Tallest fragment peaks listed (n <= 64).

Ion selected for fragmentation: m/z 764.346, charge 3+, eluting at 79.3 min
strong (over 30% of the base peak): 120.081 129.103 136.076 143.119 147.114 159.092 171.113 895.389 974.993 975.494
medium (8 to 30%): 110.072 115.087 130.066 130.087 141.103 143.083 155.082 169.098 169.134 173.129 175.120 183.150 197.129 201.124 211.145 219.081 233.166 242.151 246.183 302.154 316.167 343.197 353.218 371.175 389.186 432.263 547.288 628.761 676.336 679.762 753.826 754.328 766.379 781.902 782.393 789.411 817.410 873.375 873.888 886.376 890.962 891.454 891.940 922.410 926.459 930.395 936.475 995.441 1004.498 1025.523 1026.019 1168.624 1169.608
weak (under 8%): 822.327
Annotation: 147.114 y1, 246.183 y2, 432.263 y3, 547.288 y4, 676.336 y5, 789.411 y6, 936.475 y7, 895.389 y16^2+, 995.441 y18^2+, 171.113 b2, 302.154 b3, 389.186 b4, 129.103 y1-18, 130.087 y1-17, 886.376 y16-18^2+, 371.175 b4-18, 143.119 a2, 120.081 imm F, 159.092 imm W
Matches:
* GLMSLPADGSESTAFIEDWVK + a calcium ion in place of two protons (+37.947 Da) (site open): 0.90

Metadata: Enzyme: trypsin. Ion dissociation was performed by HCD.